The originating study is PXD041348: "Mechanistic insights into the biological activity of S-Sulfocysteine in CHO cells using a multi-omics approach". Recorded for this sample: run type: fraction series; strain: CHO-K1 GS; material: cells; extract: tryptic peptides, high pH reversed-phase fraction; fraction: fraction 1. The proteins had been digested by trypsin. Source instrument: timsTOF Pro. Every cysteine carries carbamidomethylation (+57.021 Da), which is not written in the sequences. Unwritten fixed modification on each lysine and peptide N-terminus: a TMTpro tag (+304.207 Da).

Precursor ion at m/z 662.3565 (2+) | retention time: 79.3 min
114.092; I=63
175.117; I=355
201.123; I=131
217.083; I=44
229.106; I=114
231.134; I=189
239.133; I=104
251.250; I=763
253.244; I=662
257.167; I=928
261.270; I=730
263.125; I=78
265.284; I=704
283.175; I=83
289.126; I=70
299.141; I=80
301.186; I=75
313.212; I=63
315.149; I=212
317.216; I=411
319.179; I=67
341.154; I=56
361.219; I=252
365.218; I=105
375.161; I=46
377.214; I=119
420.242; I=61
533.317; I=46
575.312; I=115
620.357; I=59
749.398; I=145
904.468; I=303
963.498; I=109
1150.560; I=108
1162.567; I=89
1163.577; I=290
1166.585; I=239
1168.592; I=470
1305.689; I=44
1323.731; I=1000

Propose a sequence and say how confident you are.
DLSEVDSVR
Chance of being right: 99%

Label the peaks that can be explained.
175.117 is y1; 361.219 is y3; 575.312 is y5; 904.468 is y8; 420.242 is b1; 533.317 is b2; 620.357 is b3; 749.398 is b4; 963.498 is b6

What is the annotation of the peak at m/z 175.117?
The peak at m/z 175.117 belongs to y1, i.e. the last residue (R), charge 1+.